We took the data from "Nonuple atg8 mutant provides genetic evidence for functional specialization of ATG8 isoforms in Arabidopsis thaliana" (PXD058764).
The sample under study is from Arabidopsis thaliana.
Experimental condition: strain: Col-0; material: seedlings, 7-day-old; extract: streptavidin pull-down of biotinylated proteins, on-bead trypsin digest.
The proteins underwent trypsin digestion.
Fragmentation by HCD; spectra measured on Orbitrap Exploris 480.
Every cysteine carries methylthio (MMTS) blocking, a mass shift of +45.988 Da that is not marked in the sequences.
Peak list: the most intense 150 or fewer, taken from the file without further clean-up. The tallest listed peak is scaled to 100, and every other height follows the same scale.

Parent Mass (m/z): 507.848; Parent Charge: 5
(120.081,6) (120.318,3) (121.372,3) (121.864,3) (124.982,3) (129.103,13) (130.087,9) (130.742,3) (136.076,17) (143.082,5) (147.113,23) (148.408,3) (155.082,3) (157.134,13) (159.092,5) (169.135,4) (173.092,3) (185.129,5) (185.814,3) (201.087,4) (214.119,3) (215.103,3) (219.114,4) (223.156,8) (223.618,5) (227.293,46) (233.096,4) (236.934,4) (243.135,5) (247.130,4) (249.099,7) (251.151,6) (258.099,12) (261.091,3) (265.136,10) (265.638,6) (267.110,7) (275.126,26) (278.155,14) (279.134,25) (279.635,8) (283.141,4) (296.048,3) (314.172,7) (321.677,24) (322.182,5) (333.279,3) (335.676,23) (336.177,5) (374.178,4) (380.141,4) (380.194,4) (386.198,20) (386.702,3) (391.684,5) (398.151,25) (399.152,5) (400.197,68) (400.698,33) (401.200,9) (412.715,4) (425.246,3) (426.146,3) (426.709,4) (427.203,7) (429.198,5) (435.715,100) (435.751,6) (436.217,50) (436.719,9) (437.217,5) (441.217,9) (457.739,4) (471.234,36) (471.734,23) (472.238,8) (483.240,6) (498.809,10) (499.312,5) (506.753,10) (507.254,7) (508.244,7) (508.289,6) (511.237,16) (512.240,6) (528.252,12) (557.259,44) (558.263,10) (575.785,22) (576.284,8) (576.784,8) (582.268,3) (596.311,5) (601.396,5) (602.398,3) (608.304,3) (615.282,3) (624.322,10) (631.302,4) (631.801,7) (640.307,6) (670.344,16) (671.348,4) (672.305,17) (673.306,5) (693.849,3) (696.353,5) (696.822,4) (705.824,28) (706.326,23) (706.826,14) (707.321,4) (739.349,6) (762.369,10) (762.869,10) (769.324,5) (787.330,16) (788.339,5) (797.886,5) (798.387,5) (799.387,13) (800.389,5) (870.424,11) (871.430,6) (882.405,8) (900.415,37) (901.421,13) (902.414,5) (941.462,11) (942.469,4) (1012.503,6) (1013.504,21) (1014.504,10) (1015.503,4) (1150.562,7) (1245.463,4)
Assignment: HHPGQIEAAAIMEHILDGSSYMK
How sure: 99%
Mods: none; Monoisotopic mass: 2534.2046 Da; Explained intensity: 78%; Bond coverage: 20 of 22
Peak annotations:
y1 147.11
y2 278.16
y3 441.22
y4 528.25
y5 615.28
y6 672.31
y7 787.33
y8 900.42
y9 1013.50
y10 1150.56
y10^2 575.79
y11^2 640.31
y11^3 427.20
y12^2 705.82
y13^2 762.37
y14^2 797.89
b2 275.13
b4 429.20
b4^2 215.10
b5 557.26
b5^2 279.13
b6 670.34
b6^2 335.68
b7 799.39
b7^2 400.20
b8 870.42
b8^2 435.72
b9 941.46
b9^2 471.23
b10 1012.50
y1-18 129.10
y1-17 130.09
y7-18 769.32
y8-18 882.41
y11-18^2 631.30
y12-18^2 696.82
b7-17^2 391.68
b8-18^2 426.71
a2 247.13
internal-AA 143.08
internal-PG 155.08
internal-AI-28 157.13
internal-EA-28 173.09
internal-AI 185.13
internal-EA 201.09
internal-AAA 214.12
internal-HI-28 223.16
internal-ME-28 233.10
internal-IE 243.14
internal-EH-18 249.10
internal-HI 251.15
internal-ME 261.09
internal-EH 267.11
internal-PGQ 283.14
internal-IEA 314.17
internal-IME 374.18
internal-MEH-18 380.14
internal-EHI 380.19
internal-MEH 398.15
internal-IMEH 511.24
immonium Y 136.08
b5^2+i 279.64
b6^2+i 336.18
internal-MEH+i 399.15
b7^2+i 400.70
b7^2+2i 401.20
b8^2+i 436.22
b8^2+2i 436.72
b8^2+3i 437.22
b9^2+i 471.73
b9^2+2i 472.24
internal-IMEH+i 512.24
b5+i 558.26
y10^2+i 576.28
y10^2+2i 576.78
b6+i 671.35
y6+i 673.31
y12^2+i 706.33
y12^2+2i 706.83
y13^2+i 762.87
y7+i 788.34
y14^2+i 798.39
b7+i 800.39
b8+i 871.43
y8+i 901.42
b9+i 942.47
y9+i 1014.50
y9+2i 1015.50